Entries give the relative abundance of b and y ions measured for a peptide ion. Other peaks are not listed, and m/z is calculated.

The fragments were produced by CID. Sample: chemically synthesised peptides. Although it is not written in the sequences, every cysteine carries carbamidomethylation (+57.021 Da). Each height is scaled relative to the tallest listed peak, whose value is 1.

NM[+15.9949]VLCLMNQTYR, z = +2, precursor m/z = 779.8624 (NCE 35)
> (262.09, 0.201) <b2>
> (338.18, 0.152) <y2>
> (361.15, 0.316) <b3>
> (439.23, 0.284) <y3>
> (463.23, 0.002) <y7++>
> (474.24, 0.193) <b4>
> (543.25, 0.036) <y8++>
> (567.29, 0.223) <y4>
> (599.79, 0.028) <y9++>
> (634.27, 0.116) <b5>
> (649.32, 0.030) <y10++>
> (681.33, 0.674) <y5>
> (722.84, 0.087) <y11++>
> (747.35, 0.388) <b6>
> (812.37, 0.569) <y6>
> (878.39, 0.258) <b7>
> (925.46, 0.397) <y7>
> (992.44, 0.086) <b8>
> (1085.49, 1.000) <y8>
> (1120.49, 0.184) <b9>
> (1198.57, 0.664) <y9>
> (1221.54, 0.129) <b10>
> (1297.64, 0.401) <y10>
> (1384.61, 0.072) <b11>

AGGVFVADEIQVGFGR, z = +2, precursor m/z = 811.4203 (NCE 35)
> (232.14, 0.031) <y2>
> (285.16, 0.041) <b4>
> (379.21, 0.117) <y3>
> (432.22, 0.148) <b5>
> (436.23, 0.633) <y4>
> (453.25, 0.010) <y8++>
> (531.29, 0.253) <b6>
> (535.30, 0.490) <y5>
> (546.28, 0.013) <y10++>
> (595.81, 0.013) <y11++>
> (602.33, 0.173) <b7>
> (663.36, 0.491) <y6>
> (669.35, 0.173) <y12++>
> (717.36, 0.107) <b8>
> (747.39, 0.088) <y14++>
> (776.44, 0.266) <y7>
> (846.40, 0.164) <b9>
> (905.48, 0.172) <y8>
> (959.48, 0.356) <b10>
> (1020.51, 0.527) <y9>
> (1087.54, 0.311) <b11>
> (1091.55, 1.000) <y10>
> (1186.61, 0.569) <b12>
> (1190.62, 0.322) <y11>
> (1243.63, 0.143) <b13>
> (1337.68, 0.269) <y12>
> (1390.70, 0.142) <b14>
> (1436.75, 0.001) <y13>
> (1447.72, 0.029) <b15>
> (1493.77, 0.005) <y14>

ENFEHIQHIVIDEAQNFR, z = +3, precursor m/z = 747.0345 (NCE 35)
> (244.09, 0.026) <b2>
> (282.65, 0.006) <y4++>
> (318.17, 0.009) <y5++>
> (322.19, 0.078) <y2>
> (329.14, 0.004) <b5++>
> (382.69, 0.012) <y6++>
> (385.68, 0.010) <b6++>
> (391.16, 0.029) <b3>
> (436.23, 0.157) <y3>
> (440.20, 0.015) <y7++>
> (449.71, 0.001) <b7++>
> (496.74, 0.060) <y8++>
> (518.24, 0.479) <b8++>
> (520.20, 0.024) <b4>
> (546.28, 0.026) <y9++>
> (564.29, 0.284) <y4>
> (574.78, 0.882) <b9++>
> (602.82, 0.048) <y10++>
> (624.31, 1.000) <b10++>
> (635.33, 0.363) <y5>
> (657.26, 0.060) <b5>
> (671.35, 0.260) <y11++>
> (680.85, 0.484) <b11++>
> (735.38, 0.480) <y12++>
> (738.37, 0.725) <b12++>
> (764.37, 0.345) <y6>
> (770.35, 0.075) <b6>
> (791.92, 0.100) <y13++>
> (802.89, 0.202) <b13++>
> (838.41, 0.229) <b14++>
> (860.45, 0.170) <y14++>
> (879.40, 0.728) <y7>
> (898.41, 0.220) <b7>
> (902.44, 0.138) <b15++>
> (924.97, 0.119) <y15++>
> (959.46, 0.116) <b16++>
> (992.48, 0.992) <y8>
> (998.51, 0.136) <y16++>
> (1032.99, 0.068) <b17++>
> (1035.46, 0.147) <b8>
> (1055.53, 0.018) <y17++>
> (1091.55, 0.685) <y9>
> (1148.55, 0.045) <b9>
> (1204.63, 0.065) <y10>
> (1247.62, 0.052) <b10>
> (1341.69, 0.005) <y11>
> (1360.70, 0.007) <b11>
> (1469.75, 0.002) <y12>
> (1475.73, 0.002) <b12>

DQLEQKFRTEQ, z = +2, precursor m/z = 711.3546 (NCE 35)
> (244.09, 0.335) <b2>
> (276.12, 0.004) <y2>
> (340.67, 0.006) <y5++>
> (357.18, 0.165) <b3>
> (377.17, 0.030) <y3>
> (445.22, 0.001) <b7++>
> (468.75, 0.070) <y7++>
> (486.22, 0.151) <b4>
> (523.27, 0.094) <b8++>
> (533.27, 0.548) <y4>
> (533.27, 0.548) <y8++>
> (573.80, 0.073) <b9++>
> (589.81, 0.439) <y9++>
> (614.28, 0.090) <b5>
> (638.32, 0.765) <b10++>
> (653.84, 1.000) <y10++>
> (680.34, 0.862) <y5>
> (742.37, 0.029) <b6>
> (808.43, 0.427) <y6>
> (889.44, 0.191) <b7>
> (936.49, 0.569) <y7>
> (1045.54, 0.171) <b8>
> (1065.53, 0.417) <y8>
> (1146.59, 0.058) <b9>
> (1178.62, 0.148) <y9>
> (1275.63, 0.099) <b10>

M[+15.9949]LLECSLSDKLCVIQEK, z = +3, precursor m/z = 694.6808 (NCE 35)
> (202.61, 0.001) <y3++>
> (259.15, 0.004) <y4++>
> (261.13, 0.069) <b2>
> (276.16, 0.013) <y2>
> (374.21, 0.095) <b3>
> (388.70, 0.015) <y6++>
> (404.21, 0.029) <y3>
> (445.24, 0.028) <y7++>
> (503.25, 0.043) <b4>
> (509.29, 0.055) <y8++>
> (517.30, 0.051) <y4>
> (610.32, 0.130) <y10++>
> (616.37, 0.089) <y5>
> (653.82, 0.092) <b11++>
> (663.28, 0.181) <b5>
> (666.86, 0.159) <y11++>
> (710.38, 0.088) <y12++>
> (733.84, 0.038) <b12++>
> (750.32, 0.020) <b6>
> (776.40, 0.116) <y6>
> (783.37, 0.056) <b13++>
> (790.39, 0.240) <y13++>
> (839.91, 0.051) <b14++>
> (854.92, 0.592) <y14++>
> (863.40, 0.026) <b7>
> (889.48, 0.056) <y7>
> (903.94, 0.036) <b15++>
> (911.46, 1.000) <y15++>
> (950.43, 0.023) <b8>
> (968.00, 0.098) <y16++>
> (968.46, 0.098) <b16++>
> (1017.58, 0.012) <y8>
> (1065.46, 0.034) <b9>
> (1132.60, 0.019) <y9>
> (1193.55, 0.018) <b10>
> (1219.64, 0.004) <y10>
> (1306.64, 0.007) <b11>
> (1419.75, 0.005) <y12>

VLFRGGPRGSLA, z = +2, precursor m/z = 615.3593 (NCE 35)
> (203.14, 0.033) <y2>
> (213.16, 0.111) <b2>
> (329.19, 0.009) <y7++>
> (360.23, 0.032) <b3>
> (364.22, 0.013) <b7++>
> (435.75, 0.037) <y9++>
> (442.27, 0.482) <b8++>
> (470.78, 0.091) <b9++>
> (509.28, 0.319) <y10++>
> (514.29, 0.367) <b10++>
> (516.33, 0.374) <b4>
> (565.83, 0.303) <y11++>
> (570.84, 0.840) <b11++>
> (573.35, 0.235) <b5>
> (600.35, 0.412) <y6>
> (630.37, 0.191) <b6>
> (657.37, 0.220) <y7>
> (714.39, 1.000) <y8>
> (727.42, 0.041) <b7>
> (883.53, 0.027) <b8>
> (940.55, 0.033) <b9>
> (1017.56, 0.215) <y10>
> (1027.58, 0.116) <b10>
> (1130.64, 0.037) <y11>

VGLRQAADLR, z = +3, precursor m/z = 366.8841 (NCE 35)
> (157.10, 0.063) <b2>
> (175.12, 0.014) <y1>
> (202.12, 0.006) <y3++>
> (213.64, 0.006) <b4++>
> (237.64, 0.012) <y4++>
> (270.18, 0.013) <b3>
> (273.16, 0.007) <y5++>
> (277.67, 0.014) <b5++>
> (288.20, 0.388) <y2>
> (313.19, 0.048) <b6++>
> (337.19, 0.007) <y6++>
> (348.71, 0.070) <b7++>
> (403.23, 0.165) <y3>
> (406.22, 0.300) <b8++>
> (415.24, 0.076) <y7++>
> (426.28, 0.011) <b4>
> (462.77, 0.007) <b9++>
> (471.78, 0.380) <y8++>
> (474.27, 0.117) <y4>
> (500.29, 1.000) <y9++>
> (545.30, 0.037) <y5>
> (554.34, 0.010) <b5>
> (625.38, 0.016) <b6>
> (673.36, 0.005) <y6>
> (696.42, 0.006) <b7>
> (811.44, 0.001) <b8>

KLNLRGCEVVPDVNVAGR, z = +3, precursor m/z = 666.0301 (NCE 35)
> (232.14, 0.006) <y2>
> (235.16, 0.001) <b4++>
> (242.19, 0.006) <b2>
> (258.65, 0.002) <y5++>
> (303.18, 0.029) <y3>
> (308.18, 0.001) <y6++>
> (313.21, 0.006) <b5++>
> (356.23, 0.007) <b3>
> (402.25, 0.022) <y4>
> (414.22, 0.285) <y8++>
> (421.74, 0.004) <b7++>
> (463.76, 0.054) <y9++>
> (469.31, 0.007) <b4>
> (486.26, 0.054) <b8++>
> (513.29, 0.019) <y10++>
> (516.29, 0.062) <y5>
> (535.79, 0.332) <b9++>
> (577.81, 0.042) <y11++>
> (585.33, 0.804) <b10++>
> (615.36, 0.144) <y6>
> (625.41, 0.031) <b5>
> (633.85, 0.076) <b11++>
> (682.44, 0.008) <b6>
> (686.34, 0.005) <y13++>
> (691.37, 0.066) <b12++>
> (730.38, 0.069) <y7>
> (740.90, 0.029) <b13++>
> (764.39, 0.009) <y14++>
> (820.93, 0.018) <y15++>
> (827.44, 1.000) <y8>
> (842.47, 0.009) <b7>
> (847.46, 0.026) <b15++>
> (877.95, 0.121) <y16++>
> (926.51, 0.071) <y9>
> (934.49, 0.244) <y17++>
> (971.51, 0.013) <b8>
> (1025.57, 0.018) <y10>
> (1070.58, 0.041) <b9>
> (1154.62, 0.005) <y11>
> (1169.65, 0.127) <b10>
> (1371.67, 0.001) <y13>
> (1381.73, 0.001) <b12>

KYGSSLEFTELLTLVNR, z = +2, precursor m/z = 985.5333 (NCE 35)
> (289.16, 0.041) <y2>
> (292.17, 0.025) <b2>
> (349.19, 0.022) <b3>
> (388.23, 0.109) <y3>
> (436.22, 0.068) <b4>
> (479.29, 0.030) <y8++>
> (501.31, 0.125) <y4>
> (507.25, 0.029) <b9++>
> (523.25, 0.041) <b5>
> (602.36, 0.390) <y5>
> (603.35, 0.101) <y10++>
> (628.31, 0.063) <b11++>
> (636.34, 0.107) <b6>
> (715.45, 0.553) <y6>
> (724.41, 0.077) <y12++>
> (735.38, 0.114) <b13++>
> (765.38, 0.252) <b7>
> (811.44, 0.105) <y14++>
> (828.53, 0.514) <y7>
> (841.46, 0.561) <b15++>
> (898.48, 0.133) <b16++>
> (912.45, 0.382) <b8>
> (921.49, 0.556) <y16++>
> (957.57, 1.000) <y8>
> (1013.49, 0.109) <b9>
> (1058.62, 0.522) <y9>
> (1142.54, 0.160) <b10>
> (1205.69, 0.830) <y10>
> (1255.62, 0.239) <b11>
> (1334.73, 0.556) <y11>
> (1368.70, 0.205) <b12>
> (1447.82, 0.242) <y12>
> (1469.75, 0.062) <b13>
> (1534.85, 0.166) <y13>
> (1582.84, 0.081) <b14>
> (1621.88, 0.094) <y14>
> (1678.90, 0.247) <y15>
> (1681.90, 0.164) <b15>
> (1795.95, 0.079) <b16>
> (1841.96, 0.072) <y16>

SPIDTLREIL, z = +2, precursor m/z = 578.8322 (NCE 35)
> (185.09, 0.008) <b2>
> (245.19, 0.034) <y2>
> (298.18, 0.039) <b3>
> (374.23, 0.045) <y3>
> (392.22, 0.029) <b7++>
> (413.20, 0.144) <b4>
> (456.74, 0.323) <b8++>
> (486.79, 0.012) <y8++>
> (513.28, 1.000) <b9++>
> (514.25, 0.138) <b5>
> (530.33, 0.062) <y4>
> (535.32, 0.204) <y9++>
> (627.33, 0.040) <b6>
> (643.41, 0.052) <y5>
> (744.46, 0.107) <y6>
> (783.44, 0.034) <b7>
> (859.49, 0.162) <y7>
> (912.48, 0.274) <b8>
> (972.57, 0.056) <y8>
> (1025.56, 0.127) <b9>

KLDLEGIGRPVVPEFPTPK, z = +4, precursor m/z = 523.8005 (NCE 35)
> (173.11, 0.001) <y3++>
> (221.64, 0.031) <y4++>
> (242.19, 0.003) <b2>
> (244.17, 0.007) <y2>
> (295.17, 0.053) <y5++>
> (300.17, 0.013) <b5++>
> (328.19, 0.005) <b9+++>
> (328.68, 0.005) <b6++>
> (345.21, 0.007) <y3>
> (357.21, 0.003) <b3>
> (360.55, 0.003) <b10+++>
> (385.23, 0.025) <b7++>
> (393.57, 0.014) <b11+++>
> (408.22, 0.977) <y7++>
> (426.59, 0.084) <b12+++>
> (441.92, 0.157) <y12+++>
> (442.27, 0.157) <y4>
> (457.75, 0.021) <y8++>
> (458.94, 0.043) <b13+++>
> (470.30, 0.015) <b4>
> (479.61, 0.018) <y13+++>
> (491.79, 0.007) <b9++>
> (498.62, 0.047) <y14+++>
> (501.96, 0.104) <b14+++>
> (507.29, 0.018) <y9++>
> (540.31, 0.005) <b10++>
> (541.63, 0.016) <y15+++>
> (550.98, 0.069) <b15+++>
> (579.33, 0.005) <y16+++>
> (589.85, 0.470) <b11++>
> (599.34, 0.031) <b5>
> (617.01, 0.007) <b17+++>
> (617.67, 0.004) <y17+++>
> (639.38, 1.000) <b12++>
> (649.36, 0.011) <b18+++>
> (655.37, 0.008) <y18+++>
> (656.36, 0.049) <b6>
> (662.37, 0.086) <y12++>
> (687.91, 0.007) <b13++>
> (718.38, 0.035) <y6>
> (747.43, 0.044) <y14++>
> (752.43, 0.387) <b14++>
> (769.45, 0.004) <b7>
> (811.95, 0.011) <y15++>
> (815.43, 0.217) <y7>
> (825.96, 0.067) <b15++>
> (826.47, 0.067) <b8>
> (868.49, 0.002) <y16++>
> (874.49, 0.002) <b16++>
> (914.50, 0.002) <y8>
> (925.01, 0.001) <b17++>
> (982.55, 0.001) <y18++>
> (982.57, 0.001) <b9>
> (1110.62, 0.001) <y10>

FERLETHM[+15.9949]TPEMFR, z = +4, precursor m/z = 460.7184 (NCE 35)
> (161.60, 0.011) <y2++>
> (175.12, 0.059) <y1>
> (217.11, 0.021) <b3++>
> (227.12, 0.155) <y3++>
> (273.66, 0.017) <b4++>
> (277.12, 0.045) <b2>
> (305.16, 0.023) <b7+++>
> (322.19, 0.444) <y2>
> (338.18, 0.101) <b5++>
> (340.17, 0.275) <y5++>
> (354.17, 0.097) <b8+++>
> (387.85, 0.506) <b9+++>
> (390.69, 0.057) <y6++>
> (420.20, 0.125) <b10+++>
> (432.19, 0.089) <y10+++>
> (433.22, 0.066) <b3>
> (453.23, 1.000) <y3>
> (457.23, 0.002) <b7++>
> (506.90, 0.051) <b12+++>
> (521.92, 0.094) <y12+++>
> (530.75, 0.126) <b8++>
> (532.74, 0.023) <y8++>
> (546.30, 0.050) <b4>
> (564.93, 0.176) <y13+++>
> (581.27, 0.839) <b9++>
> (582.27, 0.297) <y4>
> (583.26, 0.079) <y9++>
> (629.80, 0.038) <b10++>
> (675.35, 0.042) <b5>
> (679.32, 0.148) <y5>
> (694.32, 0.669) <b11++>
> (704.32, 0.007) <y11++>
> (759.84, 0.020) <b12++>
> (776.39, 0.009) <b6>
> (780.37, 0.006) <y6>
> (782.37, 0.002) <y12++>
> (913.45, 0.005) <b7>
> (927.41, 0.001) <y7>

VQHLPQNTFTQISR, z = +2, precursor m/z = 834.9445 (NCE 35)
> (262.15, 0.006) <y2>
> (365.19, 0.141) <b3>
> (375.24, 0.009) <y3>
> (409.22, 0.001) <b7++>
> (478.28, 0.167) <b4>
> (503.29, 0.009) <y4>
> (533.28, 0.001) <b9++>
> (547.78, 0.001) <y9++>
> (575.33, 0.004) <b5>
> (596.31, 0.021) <y10++>
> (604.34, 0.020) <y5>
> (647.83, 0.002) <b11++>
> (652.85, 0.027) <y11++>
> (703.39, 0.009) <b6>
> (704.37, 0.007) <b12++>
> (721.38, 0.325) <y12++>
> (751.41, 0.019) <y6>
> (785.41, 0.012) <y13++>
> (817.43, 0.075) <b7>
> (852.46, 0.018) <y7>
> (918.48, 0.008) <b8>
> (966.50, 0.025) <y8>
> (1065.55, 0.010) <b9>
> (1094.56, 0.011) <y9>
> (1166.60, 0.006) <b10>
> (1191.61, 1.000) <y10>
> (1294.65, 0.010) <b11>
> (1304.70, 0.089) <y11>
> (1407.74, 0.014) <b12>
> (1441.75, 0.023) <y12>
> (1494.77, 0.006) <b13>